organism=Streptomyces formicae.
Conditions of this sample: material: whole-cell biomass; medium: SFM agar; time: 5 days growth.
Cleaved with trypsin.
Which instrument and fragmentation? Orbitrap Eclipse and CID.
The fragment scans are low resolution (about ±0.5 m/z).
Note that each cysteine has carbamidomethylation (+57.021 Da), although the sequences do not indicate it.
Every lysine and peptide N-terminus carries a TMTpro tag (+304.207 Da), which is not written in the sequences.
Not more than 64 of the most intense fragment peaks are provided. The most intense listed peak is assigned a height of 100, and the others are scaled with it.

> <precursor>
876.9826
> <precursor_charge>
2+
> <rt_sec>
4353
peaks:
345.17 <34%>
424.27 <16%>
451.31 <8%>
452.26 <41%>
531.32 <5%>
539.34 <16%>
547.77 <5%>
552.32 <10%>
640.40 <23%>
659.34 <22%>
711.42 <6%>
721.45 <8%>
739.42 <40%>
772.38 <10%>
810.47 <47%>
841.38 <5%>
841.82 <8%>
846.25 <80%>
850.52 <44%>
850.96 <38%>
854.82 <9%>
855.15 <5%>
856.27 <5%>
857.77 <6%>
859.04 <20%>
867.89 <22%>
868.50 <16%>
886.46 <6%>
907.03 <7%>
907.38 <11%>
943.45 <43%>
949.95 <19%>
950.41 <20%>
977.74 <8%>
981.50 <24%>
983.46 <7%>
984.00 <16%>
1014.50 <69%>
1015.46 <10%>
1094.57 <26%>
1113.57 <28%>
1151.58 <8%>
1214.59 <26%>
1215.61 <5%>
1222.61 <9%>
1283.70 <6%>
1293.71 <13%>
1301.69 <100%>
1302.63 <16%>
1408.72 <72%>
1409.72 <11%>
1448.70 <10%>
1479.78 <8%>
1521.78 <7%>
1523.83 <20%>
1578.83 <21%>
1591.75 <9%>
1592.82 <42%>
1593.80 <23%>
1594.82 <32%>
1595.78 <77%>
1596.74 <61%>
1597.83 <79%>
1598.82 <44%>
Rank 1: FSTVAGNLGAADAVR
Certainty: 99%
Modifications: only the fixed ones
Elemental formula: C70[13C]7H126N20[15N]2O24
Precursor mass error: +0.9 ppm
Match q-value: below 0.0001
Neutral mass: 1751.951 Da
Order not shown by the fragments: none
Peak identities: y3 = 345.17 | y5 = 531.32 | y7 = 659.34 | y8 = 772.38 | y9 = 886.46 | y10 = 943.45 | y11 = 1014.50 | y12 = 1113.57 | y13 = 1214.59 | y14 = 1301.69 | b1 = 452.26 | b2 = 539.34 | b3 = 640.40 | b4 = 739.42 | b5 = 810.47 | b7 = 981.50 | b8 = 1094.57 | b9 = 1151.58 | b10 = 1222.61 | b11 = 1293.71 | b12 = 1408.72 | b13 = 1479.78 | b14 = 1578.83 | y14-H2O = 1283.70 | b4-H2O = 721.45 | a1 = 424.27 | a4 = 711.42 | prec-H2O^2 = 867.89 | y11 M+1 = 1015.46 | y13 M+1 = 1215.61 | y14 M+1 = 1302.63 | b12 M+1 = 1409.72